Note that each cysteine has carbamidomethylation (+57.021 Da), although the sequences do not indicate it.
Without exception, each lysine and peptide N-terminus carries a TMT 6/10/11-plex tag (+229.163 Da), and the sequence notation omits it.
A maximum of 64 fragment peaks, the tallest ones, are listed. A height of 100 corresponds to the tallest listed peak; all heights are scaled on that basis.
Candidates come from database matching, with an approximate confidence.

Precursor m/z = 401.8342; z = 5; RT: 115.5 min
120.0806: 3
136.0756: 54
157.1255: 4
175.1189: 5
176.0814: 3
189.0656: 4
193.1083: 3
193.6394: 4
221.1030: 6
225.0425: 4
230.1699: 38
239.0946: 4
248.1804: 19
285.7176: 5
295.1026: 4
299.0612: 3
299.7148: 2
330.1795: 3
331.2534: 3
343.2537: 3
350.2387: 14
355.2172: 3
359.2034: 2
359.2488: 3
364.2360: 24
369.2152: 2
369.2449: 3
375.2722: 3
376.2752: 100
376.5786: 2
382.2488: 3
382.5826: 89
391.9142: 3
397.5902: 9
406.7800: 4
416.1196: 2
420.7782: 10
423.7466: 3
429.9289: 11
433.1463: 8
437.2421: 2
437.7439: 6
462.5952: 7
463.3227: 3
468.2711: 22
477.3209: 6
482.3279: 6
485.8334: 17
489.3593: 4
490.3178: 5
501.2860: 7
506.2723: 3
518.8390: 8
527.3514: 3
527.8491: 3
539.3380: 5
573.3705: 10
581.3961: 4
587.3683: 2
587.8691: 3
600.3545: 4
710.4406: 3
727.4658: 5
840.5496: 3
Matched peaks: y1 +K (376.2752) | y2 +Y (539.3380) | b1²⁺ +R (193.6394) | b3²⁺ +LV (299.7148) | b4 +E (727.4658) | b4²⁺ (364.2360) | b5 +L (840.5496) | b5²⁺ (420.7782) | b6²⁺ +L (477.3209) | y1-NH3 (359.2488) | b2-NH3 (482.3279) | b3-NH3 (581.3961) | b4-NH3 (710.4406) | Y immonium (136.0756) | whole tag (230.1699)
Proposed sequence: RLVELLM[+15.9949]HNDYK
Assignment confidence: 0.90
Also possible: none close
PTMs: oxidation on M7
Chemical formula: C84[13C]8H151N21[15N]2O24S
Calculated monoisotopic mass: 2004.1232 Da
Precursor mass error: +5.7 ppm
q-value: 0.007
Order not shown by the fragments: L2-V3, M7-D10

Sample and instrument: The analysed material came from Homo sapiens. Experimental condition: material: lung tissue; clinical group: never-smoker lung adenocarcinoma without EGFR or ALK alteration; extract: tryptic peptides, high-pH reversed-phase fraction, global proteome; fraction: 1. Enzyme used for proteolysis: trypsin. The instrument in this experiment was Q Exactive; ions were fragmented by HCD.